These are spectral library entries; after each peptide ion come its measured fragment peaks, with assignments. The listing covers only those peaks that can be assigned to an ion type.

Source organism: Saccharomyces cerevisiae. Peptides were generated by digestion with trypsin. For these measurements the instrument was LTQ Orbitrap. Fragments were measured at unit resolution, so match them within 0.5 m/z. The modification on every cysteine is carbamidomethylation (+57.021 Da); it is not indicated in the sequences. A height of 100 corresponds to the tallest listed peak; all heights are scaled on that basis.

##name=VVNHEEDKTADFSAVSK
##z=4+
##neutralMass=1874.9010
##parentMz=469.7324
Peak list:
171.10 / 2.8 a2, 199.13 / 3.6 b2, 450.10 / 4.3 b4, 491.39 / 8.2 y5, 560.15 / 100.0 y15(3+)
593.19 / 29.1 y16(3+), 620.08 / 11.9 b11(2+), 693.52 / 11.9 b12(2+), 728.09 / 9.6 b13-H2O(2+)
Certainty: 0.99

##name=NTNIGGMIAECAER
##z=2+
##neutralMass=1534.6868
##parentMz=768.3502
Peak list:
330.23 / 3.2 b3, 375.21 / 4.2 y3, 415.25 / 3.0 a4, 425.23 / 3.1 b4-H2O, 443.29 / 15.2 b4
483.29 / 4.3 b5-NH3, 535.43 / 18.2 y4, 660.94 / 7.7 y12(2+), 664.37 / 27.2 y5, 670.41 / 7.3 b7-H2O
688.29 / 3.9 b7, 735.48 / 55.7 y6, 783.49 / 8.7 b8-H2O, 784.43 / 12.6 b8-NH3, 801.58 / 5.2 b8
848.48 / 28.4 y7, 854.45 / 5.8 b9-H2O, 855.46 / 9.8 b9-NH3, 872.41 / 3.1 b9, 962.46 / 4.6 y8-NH3
979.66 / 8.8 y8, 1001.44 / 5.2 b10, 1036.73 / 14.0 y9, 1093.54 / 100.0 y10, 1206.68 / 16.8 y11
1320.76 / 6.0 y12
Certainty: 0.99

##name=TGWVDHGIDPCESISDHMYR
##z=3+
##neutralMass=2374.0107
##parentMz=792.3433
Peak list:
469.32 / 8.3 y3, 504.93 / 8.3 y8(2+), 606.40 / 31.2 y4, 649.59 / 6.0 y10(2+), 678.04 / 12.2 y17(3+)
684.50 / 8.0 b12(2+), 688.89 / 12.8 y11-H2O(2+), 697.86 / 100.0 y11(2+), 721.54 / 11.3 y5, 727.93 / 7.8 b13(2+)
739.78 / 11.1 y18(3+), 755.53 / 10.0 y12(2+), 808.42 / 38.7 y6, 809.40 / 11.4 y6+i, 840.43 / 14.8 y14(2+)
866.52 / 12.5 b8, 909.05 / 22.4 y15(2+), 921.49 / 11.6 y7, 963.45 / 9.7 b9-H2O, 964.62 / 6.2 b9-H2O+i
966.80 / 21.4 y16(2+), 981.47 / 79.7 b9, 982.45 / 24.7 b9+i, 1008.57 / 24.1 y8, 1009.64 / 8.9 y8+i
1016.17 / 9.0 y17(2+), 1019.84 / 19.9 b18(2+), 1100.96 / 6.5 b19(2+), 1137.66 / 10.1 y9 or y19(2+), 1394.62 / 8.7 y11
Certainty: 0.99

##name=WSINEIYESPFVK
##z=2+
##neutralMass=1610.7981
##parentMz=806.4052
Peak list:
369.27 / 5.7 b3-H2O, 426.32 / 5.2 y7-H2O(2+), 490.39 / 50.3 y4, 491.40 / 6.4 y4+i, 577.40 / 53.3 y5
578.42 / 9.9 y5+i, 612.40 / 7.8 b5-H2O, 613.40 / 18.0 y10(2+) or b5-NH3, 630.52 / 8.0 b5, 689.51 / 7.5 y6-NH3
706.52 / 33.7 y6, 707.48 / 10.2 y6+i, 743.46 / 12.2 b6, 869.44 / 100.0 y7, 870.50 / 29.7 y7+i
889.53 / 6.2 b7-NH3, 906.48 / 5.5 b7, 982.56 / 51.7 y8, 983.63 / 20.4 y8+i, 1111.58 / 17.5 y9
1112.64 / 6.9 y9+i, 1225.63 / 35.7 y10, 1226.63 / 13.3 y10+i, 1338.74 / 19.4 y11, 1339.77 / 6.5 y11+i
1448.73 / 6.5 b12-NH3
Certainty: 0.99